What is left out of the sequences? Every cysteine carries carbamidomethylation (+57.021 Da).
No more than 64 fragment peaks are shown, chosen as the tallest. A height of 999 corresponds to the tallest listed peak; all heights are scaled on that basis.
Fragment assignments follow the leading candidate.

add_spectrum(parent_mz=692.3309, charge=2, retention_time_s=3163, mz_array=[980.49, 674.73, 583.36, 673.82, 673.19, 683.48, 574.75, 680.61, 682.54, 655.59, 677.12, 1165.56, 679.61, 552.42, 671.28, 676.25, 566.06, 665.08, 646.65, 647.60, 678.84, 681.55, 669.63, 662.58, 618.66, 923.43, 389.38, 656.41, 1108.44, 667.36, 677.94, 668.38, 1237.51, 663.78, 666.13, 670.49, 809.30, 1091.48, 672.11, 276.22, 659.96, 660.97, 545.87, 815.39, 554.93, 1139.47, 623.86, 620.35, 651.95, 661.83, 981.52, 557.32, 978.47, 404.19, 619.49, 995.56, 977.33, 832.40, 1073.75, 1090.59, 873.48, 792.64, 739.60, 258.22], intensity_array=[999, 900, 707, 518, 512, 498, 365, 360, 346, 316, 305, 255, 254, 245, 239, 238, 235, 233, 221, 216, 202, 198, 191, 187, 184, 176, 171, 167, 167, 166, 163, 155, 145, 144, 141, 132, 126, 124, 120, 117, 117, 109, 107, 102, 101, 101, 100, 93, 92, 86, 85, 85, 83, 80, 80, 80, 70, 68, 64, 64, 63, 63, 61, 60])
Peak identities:
389.38 y3
552.42 y4
809.30 y6
923.43 y7
980.49 y8
554.93 y9^2
1165.56 y10
583.36 y10^2
404.19 b4
832.40 b8
995.56 b9
1237.51 b11
792.64 y6-NH3
557.32 b6-H2O
815.39 b8-NH3
977.33 b9-H2O
978.47 b9-NH3
276.22 y2 or b3
1091.48 b10-NH3 or y9-NH3
1108.44 y9 or b10
683.48 precursor-H2O^2
981.52 y8+i
Suggested sequence: FAGQGNQEYIEK
Confidence in the match: 0.99
PTMs: none | Elemental formula: C61H90N16O21 | Mass error: +0.4 ppm | Share of listed intensity explained: 35% | Bonds covered: 8 of 11 | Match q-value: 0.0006 | Protein match: GTPase-GDP dissociation stimulator BEM4 (BEM4, P39011) | Protein positions: 255-266 | Taxon: Saccharomyces cerevisiae | Measured neutral mass: 1382.647 Da | Order not shown by the fragments: F1-A2, Q7-E8, I10-E11

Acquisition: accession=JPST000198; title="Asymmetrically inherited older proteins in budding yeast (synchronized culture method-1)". Taxon: Saccharomyces cerevisiae. Sample conditions: material: mother cells; treatment: alpha-factor synchronization; time: one cell cycle after G1 release; fraction: fraction 5. The proteins underwent trypsin digestion. The instrument in this experiment was LTQ Orbitrap. Fragment m/z values are accurate only to about 0.5.